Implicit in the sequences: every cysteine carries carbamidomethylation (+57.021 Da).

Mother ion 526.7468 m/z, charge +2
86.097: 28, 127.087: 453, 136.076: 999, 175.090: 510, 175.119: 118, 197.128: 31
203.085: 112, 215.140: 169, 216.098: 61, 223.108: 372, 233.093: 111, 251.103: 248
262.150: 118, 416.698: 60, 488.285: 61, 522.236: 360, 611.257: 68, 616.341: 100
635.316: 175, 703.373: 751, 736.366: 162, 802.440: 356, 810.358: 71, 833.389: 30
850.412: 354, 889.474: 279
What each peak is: immonium L/I = 86.097, a2 = 175.090, y1 = 175.119, b2 = 203.085, y2 = 262.150, y7-18^2 = 416.698, y4 = 522.236, y5 = 635.316, y6 = 736.366, y7-17 = 833.389, y7 = 850.412
Candidates:
* AMNTIMESR (very strong, 99%)
Mods: none; Molecular formula: C41H73N13O15S2; Monoisotopic mass: 1051.4791 Da; Explained intensity: 33%; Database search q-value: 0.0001; From protein: MAE-28990/MAE-18760-like HEPN domain-containing protein (PP_5620, A0A140FWH2); Precursor neutral mass: 1051.479 Da; Residues whose order the peaks leave open: A1-M2, M6-E7
Apparently also in the isolation window: YSVSQEALR (2+), giving b2 = 251.103, y4 = 488.285, y5 = 616.341, y6 = 703.373, y7 = 802.440, y8 = 889.474

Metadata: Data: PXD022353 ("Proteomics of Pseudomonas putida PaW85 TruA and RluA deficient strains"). The sample derives from Pseudomonas putida KT2440. Sample conditions: strain: PaW85 (KT2440 isogenic); material: whole cells; genotype: truA deletion; medium: M9 glucose + casamino acids; time: mid-log phase. Proteolysis: trypsin. Data acquired on LTQ Orbitrap XL.